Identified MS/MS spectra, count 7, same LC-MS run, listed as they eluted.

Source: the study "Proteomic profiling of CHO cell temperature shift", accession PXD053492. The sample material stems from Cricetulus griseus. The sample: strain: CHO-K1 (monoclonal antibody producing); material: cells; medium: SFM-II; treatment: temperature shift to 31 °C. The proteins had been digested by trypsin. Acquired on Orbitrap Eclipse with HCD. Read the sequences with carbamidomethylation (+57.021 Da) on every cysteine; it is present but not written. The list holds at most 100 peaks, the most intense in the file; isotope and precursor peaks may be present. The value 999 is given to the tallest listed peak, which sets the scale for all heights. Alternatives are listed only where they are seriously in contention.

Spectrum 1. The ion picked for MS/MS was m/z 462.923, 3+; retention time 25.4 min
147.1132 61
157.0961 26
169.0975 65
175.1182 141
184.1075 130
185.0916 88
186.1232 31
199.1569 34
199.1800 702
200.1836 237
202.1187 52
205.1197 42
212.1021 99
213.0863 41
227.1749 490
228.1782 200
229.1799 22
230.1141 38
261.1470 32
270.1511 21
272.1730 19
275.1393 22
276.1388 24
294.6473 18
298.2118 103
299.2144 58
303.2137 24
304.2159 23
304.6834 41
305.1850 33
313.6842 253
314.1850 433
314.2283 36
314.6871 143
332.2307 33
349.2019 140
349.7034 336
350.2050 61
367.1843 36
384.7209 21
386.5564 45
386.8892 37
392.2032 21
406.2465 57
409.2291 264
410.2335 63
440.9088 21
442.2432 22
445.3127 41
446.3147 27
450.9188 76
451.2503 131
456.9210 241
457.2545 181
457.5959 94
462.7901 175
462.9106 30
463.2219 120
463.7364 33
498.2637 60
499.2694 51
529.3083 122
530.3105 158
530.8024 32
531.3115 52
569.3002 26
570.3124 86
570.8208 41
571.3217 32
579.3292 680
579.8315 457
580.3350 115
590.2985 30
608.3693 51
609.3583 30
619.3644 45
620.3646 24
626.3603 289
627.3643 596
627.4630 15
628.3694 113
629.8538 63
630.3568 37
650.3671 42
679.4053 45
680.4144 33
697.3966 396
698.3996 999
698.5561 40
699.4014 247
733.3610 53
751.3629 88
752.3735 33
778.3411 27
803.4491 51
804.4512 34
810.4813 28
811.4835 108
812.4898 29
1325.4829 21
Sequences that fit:
1) QTPTRPSPLPHR (99%)
Chemical formula: C60H99N21O17; Protein's organism: Cricetulus griseus; Residues the ladder does not order: T4-R5, P6-S7, P8-L9, P10-H11
Ions assigned:
175.1182,y1
202.1187,a2
205.1197,y3^2
212.1021,b2-H2O
213.0863,b2-NH3
230.1141,b2
386.5564,y10^3
386.8892,y10^3+i
392.2032,y3-NH3
409.2291,y3
410.2335,y3+i
456.9210,precursor-H2O^3
457.2545,precursor-H2O^3+i
530.8024,y9^2
579.3292,y10^2
579.8315,y10^2+i
580.3350,y10^2+2i
619.3644,y5
620.3646,y5+i
629.8538,y11^2
630.3568,y11^2+i
803.4491,y7
804.4512,y7+i

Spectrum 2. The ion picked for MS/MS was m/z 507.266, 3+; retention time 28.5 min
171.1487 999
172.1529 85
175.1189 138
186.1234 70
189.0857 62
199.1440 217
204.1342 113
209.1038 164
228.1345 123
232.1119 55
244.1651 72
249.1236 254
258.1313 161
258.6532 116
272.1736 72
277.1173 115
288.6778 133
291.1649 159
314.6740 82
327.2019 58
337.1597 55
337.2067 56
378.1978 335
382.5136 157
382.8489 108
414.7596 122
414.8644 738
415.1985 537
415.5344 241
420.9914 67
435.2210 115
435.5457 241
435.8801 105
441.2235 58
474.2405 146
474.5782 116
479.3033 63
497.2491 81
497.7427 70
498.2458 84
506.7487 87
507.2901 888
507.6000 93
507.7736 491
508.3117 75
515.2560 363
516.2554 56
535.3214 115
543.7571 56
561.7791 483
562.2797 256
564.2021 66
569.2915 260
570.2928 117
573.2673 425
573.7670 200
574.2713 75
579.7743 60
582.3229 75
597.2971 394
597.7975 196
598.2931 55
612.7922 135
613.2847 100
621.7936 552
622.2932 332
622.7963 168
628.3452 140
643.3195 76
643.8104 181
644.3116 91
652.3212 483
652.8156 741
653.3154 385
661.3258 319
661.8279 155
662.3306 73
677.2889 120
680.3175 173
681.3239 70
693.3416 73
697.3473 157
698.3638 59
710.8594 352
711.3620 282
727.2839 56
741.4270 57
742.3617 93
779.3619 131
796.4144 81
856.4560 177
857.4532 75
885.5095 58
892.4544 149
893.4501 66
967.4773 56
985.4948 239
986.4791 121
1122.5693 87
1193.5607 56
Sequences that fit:
1) VVQAHEDIIHSSGK (99%)
Chemical formula: C65H106N20O22; Residues the ladder does not order: G13-K14
Ions assigned:
171.1487,a2
172.1529,a2+i
186.1234,y2-H2O
199.1440,b2
204.1342,y2
209.1038,internal AH
228.1345,internal VQ
249.1236,y5-H2O^2
258.1313,y5^2
291.1649,y3
314.6740,y6^2
327.2019,b3
337.1597,internal QAH
378.1978,y4
441.2235,y12^3
474.2405,y13^3
474.5782,y13^3+i
497.2491,y5-H2O
515.2560,y5
516.2554,y5+i
561.7791,y10^2
562.2797,y10^2+i
597.2971,y11^2
597.7975,y11^2+i
628.3452,y6
652.3212,y12-H2O^2
652.8156,y12-NH3^2
653.3154,y12-NH3^2+i
661.3258,y12^2
661.8279,y12^2+i
662.3306,y12^2+2i
710.8594,y13^2
711.3620,y13^2+i
741.4270,y7
779.3619,b7
856.4560,y8
857.4532,y8+i
892.4544,b8
893.4501,b8+i
967.4773,y9-H2O
985.4948,y9
1122.5693,y10

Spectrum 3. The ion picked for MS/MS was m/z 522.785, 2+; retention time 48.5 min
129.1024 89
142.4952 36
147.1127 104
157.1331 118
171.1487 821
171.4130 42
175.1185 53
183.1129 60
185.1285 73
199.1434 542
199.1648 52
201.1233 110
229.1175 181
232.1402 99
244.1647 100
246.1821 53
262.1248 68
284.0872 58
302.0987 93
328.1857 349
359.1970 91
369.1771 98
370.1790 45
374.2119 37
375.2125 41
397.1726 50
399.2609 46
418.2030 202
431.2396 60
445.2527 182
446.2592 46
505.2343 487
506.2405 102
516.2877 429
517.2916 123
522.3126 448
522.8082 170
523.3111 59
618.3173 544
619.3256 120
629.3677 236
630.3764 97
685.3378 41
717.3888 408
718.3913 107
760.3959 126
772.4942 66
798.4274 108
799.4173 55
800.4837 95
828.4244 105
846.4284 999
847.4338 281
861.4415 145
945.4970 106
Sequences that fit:
1) VVEVLSGEGR (99%)
Chemical formula: C44H77N13O16; Residues the ladder does not order: G7-E8
Ions assigned:
171.1487,a2
175.1185,y1
183.1129,internal LS-H2O
199.1434,b2
201.1233,internal LS
229.1175,internal VE
232.1402,y2
328.1857,b3
359.1970,y7^2
418.2030,y4
505.2343,y5
506.2405,y5+i
618.3173,y6
619.3256,y6+i
717.3888,y7
718.3913,y7+i
828.4244,y8-H2O
846.4284,y8
847.4338,y8+i
945.4970,y9

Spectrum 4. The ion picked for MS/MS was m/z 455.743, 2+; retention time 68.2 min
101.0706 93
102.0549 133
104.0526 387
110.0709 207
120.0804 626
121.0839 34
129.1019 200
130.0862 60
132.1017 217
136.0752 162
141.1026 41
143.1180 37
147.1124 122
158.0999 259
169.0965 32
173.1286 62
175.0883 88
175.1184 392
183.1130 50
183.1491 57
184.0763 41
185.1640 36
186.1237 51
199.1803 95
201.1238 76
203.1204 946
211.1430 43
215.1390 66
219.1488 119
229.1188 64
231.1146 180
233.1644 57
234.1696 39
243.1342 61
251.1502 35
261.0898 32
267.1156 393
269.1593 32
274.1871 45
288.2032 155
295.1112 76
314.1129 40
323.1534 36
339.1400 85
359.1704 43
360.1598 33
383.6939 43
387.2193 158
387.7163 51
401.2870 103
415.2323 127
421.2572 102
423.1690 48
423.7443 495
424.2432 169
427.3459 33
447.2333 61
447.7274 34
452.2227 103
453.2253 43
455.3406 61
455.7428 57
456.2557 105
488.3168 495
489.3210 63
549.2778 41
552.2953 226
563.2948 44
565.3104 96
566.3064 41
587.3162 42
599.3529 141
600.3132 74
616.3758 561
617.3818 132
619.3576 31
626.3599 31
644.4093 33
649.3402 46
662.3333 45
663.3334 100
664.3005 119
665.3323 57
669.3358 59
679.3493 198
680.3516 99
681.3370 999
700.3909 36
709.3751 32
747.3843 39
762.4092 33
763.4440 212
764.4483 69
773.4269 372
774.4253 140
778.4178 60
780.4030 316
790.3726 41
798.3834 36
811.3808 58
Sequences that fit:
1) M[+15.9949]FQSLIR (99%)
Chemical formula: C40H67N11O11S; Residues the ladder does not order: none
Ions assigned:
101.0706,imm Q
104.0526,imm M
120.0804,imm F
121.0839,imm F+i
175.1184,y1
231.1146,b2-CH4SO
267.1156,a2
288.2032,y2
295.1112,b2
359.1704,b3-CH4SO
401.2870,y3
423.1690,b3
423.7443,precursor-CH4SO^2
424.2432,precursor-CH4SO^2+i
447.2333,precursor-NH3^2
455.7428,precursor^2
488.3168,y4
489.3210,y4+i
599.3529,y5-NH3
616.3758,y5
617.3818,y5+i
763.4440,y6
764.4483,y6+i

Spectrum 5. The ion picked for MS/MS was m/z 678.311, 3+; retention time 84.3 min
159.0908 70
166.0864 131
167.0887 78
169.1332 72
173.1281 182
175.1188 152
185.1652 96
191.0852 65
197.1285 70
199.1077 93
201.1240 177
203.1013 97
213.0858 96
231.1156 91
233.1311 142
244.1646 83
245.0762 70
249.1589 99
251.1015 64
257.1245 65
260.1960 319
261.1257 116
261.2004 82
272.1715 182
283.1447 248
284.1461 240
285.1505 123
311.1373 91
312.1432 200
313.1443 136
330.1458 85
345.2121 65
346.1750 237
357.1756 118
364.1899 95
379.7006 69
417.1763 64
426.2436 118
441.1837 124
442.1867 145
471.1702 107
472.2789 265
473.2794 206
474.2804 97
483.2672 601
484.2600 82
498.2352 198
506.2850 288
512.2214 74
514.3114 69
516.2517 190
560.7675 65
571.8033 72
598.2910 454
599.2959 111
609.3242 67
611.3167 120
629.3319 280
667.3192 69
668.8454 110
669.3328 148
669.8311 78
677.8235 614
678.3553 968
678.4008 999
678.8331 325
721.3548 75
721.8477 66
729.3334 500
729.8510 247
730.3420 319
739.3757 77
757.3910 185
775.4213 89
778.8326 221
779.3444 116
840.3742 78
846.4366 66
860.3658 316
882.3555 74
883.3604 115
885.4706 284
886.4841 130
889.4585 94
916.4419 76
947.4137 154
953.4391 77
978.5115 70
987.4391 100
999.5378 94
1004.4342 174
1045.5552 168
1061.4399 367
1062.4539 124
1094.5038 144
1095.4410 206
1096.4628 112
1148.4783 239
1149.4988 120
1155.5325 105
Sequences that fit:
1) TPMSVLQQSGGSMMDGPGPR (99%)
Chemical formula: C82H137N25O29S3; Residues the ladder does not order: T1-P2, P17-G18
Ions assigned:
175.1188,y1
199.1077,b2
272.1715,y2
312.1432,b3-H2O
330.1458,b3
417.1763,b4
426.2436,y4
483.2672,y5
498.2352,b5-H2O
516.2517,b5
598.2910,y6
599.2959,y6+i
611.3167,b6-H2O
629.3319,b6
729.3334,y7
730.3420,y7+i
739.3757,b7-H2O
757.3910,b7
860.3658,y8
947.4137,y9
1004.4342,y10
1061.4399,y11
1148.4783,y12
1155.5325,b12-H2O

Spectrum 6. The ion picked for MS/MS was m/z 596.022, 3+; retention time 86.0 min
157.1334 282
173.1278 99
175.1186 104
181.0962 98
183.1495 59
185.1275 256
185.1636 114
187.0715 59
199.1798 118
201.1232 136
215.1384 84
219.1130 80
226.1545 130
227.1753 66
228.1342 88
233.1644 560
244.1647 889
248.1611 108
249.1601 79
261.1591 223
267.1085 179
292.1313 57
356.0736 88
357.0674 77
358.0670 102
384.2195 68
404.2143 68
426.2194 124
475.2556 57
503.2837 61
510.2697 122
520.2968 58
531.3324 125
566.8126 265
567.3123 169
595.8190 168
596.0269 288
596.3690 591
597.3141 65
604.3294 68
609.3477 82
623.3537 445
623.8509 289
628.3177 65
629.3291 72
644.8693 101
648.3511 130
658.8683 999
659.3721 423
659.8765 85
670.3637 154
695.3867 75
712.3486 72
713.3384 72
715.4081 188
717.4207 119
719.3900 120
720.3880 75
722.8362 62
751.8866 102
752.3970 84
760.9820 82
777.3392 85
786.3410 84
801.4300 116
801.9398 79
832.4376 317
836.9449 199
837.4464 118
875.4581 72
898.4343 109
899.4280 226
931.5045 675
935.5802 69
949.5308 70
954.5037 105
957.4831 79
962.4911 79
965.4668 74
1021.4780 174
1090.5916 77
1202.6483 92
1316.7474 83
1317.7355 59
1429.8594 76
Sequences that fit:
1) HEILSRDPALLAIIPK (99%)
Chemical formula: C82H140N22O22; Residues the ladder does not order: H1-E2, I3-D7, P8-A9, P15-K16
Ions assigned:
226.1545,y2-H2O
244.1647,y2
267.1085,b2
426.2194,b7^2
510.2697,b9^2
566.8126,b10^2
567.3123,b10^2+i
596.0269,precursor^3
623.3537,b11^2
623.8509,b11^2+i
658.8683,b12^2
659.3721,b12^2+i
659.8765,b12^2+2i
715.4081,b13^2
719.3900,b6-NH3
720.3880,b6-NH3+i
1316.7474,b12
Probably co-isolated: FIVDLTVQEK, charge 2, m/z 596.33; its peaks: b2 261.1591, y3 404.2143, b4 475.2556, y4 503.2837, y5 604.3294, y7 832.4376, y8 931.5045

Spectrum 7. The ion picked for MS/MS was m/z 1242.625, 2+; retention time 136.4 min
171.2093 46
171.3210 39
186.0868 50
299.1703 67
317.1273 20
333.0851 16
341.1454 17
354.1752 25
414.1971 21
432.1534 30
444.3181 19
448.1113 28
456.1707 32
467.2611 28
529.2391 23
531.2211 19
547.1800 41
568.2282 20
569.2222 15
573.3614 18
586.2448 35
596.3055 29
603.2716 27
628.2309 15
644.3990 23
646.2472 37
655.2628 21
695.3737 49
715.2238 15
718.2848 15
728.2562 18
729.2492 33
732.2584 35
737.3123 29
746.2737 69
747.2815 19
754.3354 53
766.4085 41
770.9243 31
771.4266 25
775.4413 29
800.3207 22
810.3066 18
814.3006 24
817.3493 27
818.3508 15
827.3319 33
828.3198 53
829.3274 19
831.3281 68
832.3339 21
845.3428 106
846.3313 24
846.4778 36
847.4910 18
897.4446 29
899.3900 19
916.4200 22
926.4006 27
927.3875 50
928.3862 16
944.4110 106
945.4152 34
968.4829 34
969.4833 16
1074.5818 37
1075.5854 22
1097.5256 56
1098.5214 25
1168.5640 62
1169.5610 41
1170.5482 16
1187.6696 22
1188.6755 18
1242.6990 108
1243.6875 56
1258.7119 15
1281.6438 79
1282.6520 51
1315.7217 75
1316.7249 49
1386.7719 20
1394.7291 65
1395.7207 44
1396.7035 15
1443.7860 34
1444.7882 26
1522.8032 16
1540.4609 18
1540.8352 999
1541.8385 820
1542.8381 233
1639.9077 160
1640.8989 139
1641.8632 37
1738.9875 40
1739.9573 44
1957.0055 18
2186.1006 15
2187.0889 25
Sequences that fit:
1) NAIDDGCVVPGAGAIEVAMAEALIK (99%)
Chemical formula: C106H178N28O36S2; Protein's organism: Cricetulus griseus; Residues the ladder does not order: N1-A2, D5-G6, E16-V17, A22-K25
Ions assigned:
186.0868,b2
299.1703,b3
317.1273,internal GCV
333.0851,internal DGC
354.1752,internal PGAGA
414.1971,b4
432.1534,internal DGCV
444.3181,y4
448.1113,internal DDGC
467.2611,internal PGAGAI
568.2282,b6-H2O
569.2222,b6-NH3
573.3614,y5
586.2448,b6
644.3990,y6
718.2848,a7
728.2562,b7-H2O
729.2492,b7-NH3
746.2737,b7
747.2815,b7+i
770.9243,y16^2
771.4266,y16^2+i
775.4413,y7
817.3493,a8
818.3508,a8+i
827.3319,b8-H2O
828.3198,b8-NH3
829.3274,b8-NH3+i
845.3428,b8
846.4778,y8
916.4200,a9
926.4006,b9-H2O
927.3875,b9-NH3
928.3862,b9-NH3+i
944.4110,b9
945.4152,b9+i
1074.5818,y10
1075.5854,y10+i
1187.6696,y11
1188.6755,y11+i
1258.7119,y12
1315.7217,y13
1316.7249,y13+i
1386.7719,y14
1443.7860,y15
1444.7882,y15+i
1522.8032,y16-H2O
1540.8352,y16
1541.8385,y16+i
1542.8381,y16+2i
1639.9077,y17
1640.8989,y17+i
1738.9875,y18
2186.1006,y22
2187.0889,y22+i